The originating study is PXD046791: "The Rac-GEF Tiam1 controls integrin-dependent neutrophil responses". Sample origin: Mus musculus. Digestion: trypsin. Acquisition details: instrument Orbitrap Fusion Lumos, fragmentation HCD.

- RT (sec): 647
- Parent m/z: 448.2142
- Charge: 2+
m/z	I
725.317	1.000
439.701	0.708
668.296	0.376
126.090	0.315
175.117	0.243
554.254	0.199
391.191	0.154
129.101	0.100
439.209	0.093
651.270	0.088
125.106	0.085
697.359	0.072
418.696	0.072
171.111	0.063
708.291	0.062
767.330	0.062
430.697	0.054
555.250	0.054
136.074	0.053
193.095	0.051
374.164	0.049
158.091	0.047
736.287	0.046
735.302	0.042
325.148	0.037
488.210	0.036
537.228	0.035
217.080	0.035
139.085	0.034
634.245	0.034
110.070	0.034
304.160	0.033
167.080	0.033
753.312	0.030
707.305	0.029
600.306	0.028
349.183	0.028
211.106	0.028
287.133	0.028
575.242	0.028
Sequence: (+42.01)-KGNYSER, 90%
Mods: acetylation on the N-terminus
Mass error: -6.4 ppm
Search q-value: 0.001
Neutral mass: 894.414 Da
Stretches of unproven order: none
Fragment ions:
Y immonium: 136.07
y1-NH3: 158.09
b1: 171.11
y1: 175.12
b2-NH3: 211.11
int SE: 217.08
y2-NH3: 287.13
y2: 304.16
b3-NH3: 325.15
y3-NH3: 374.16
y3: 391.19
parent-H2O²⁺: 439.21
parent-NH3²⁺: 439.70
b4-NH3: 488.21
y4-NH3: 537.23
y4: 554.25
b5-NH3: 575.24
y5-NH3: 651.27
y5: 668.30
y6-H2O: 707.31
y6-NH3: 708.29
y6: 725.32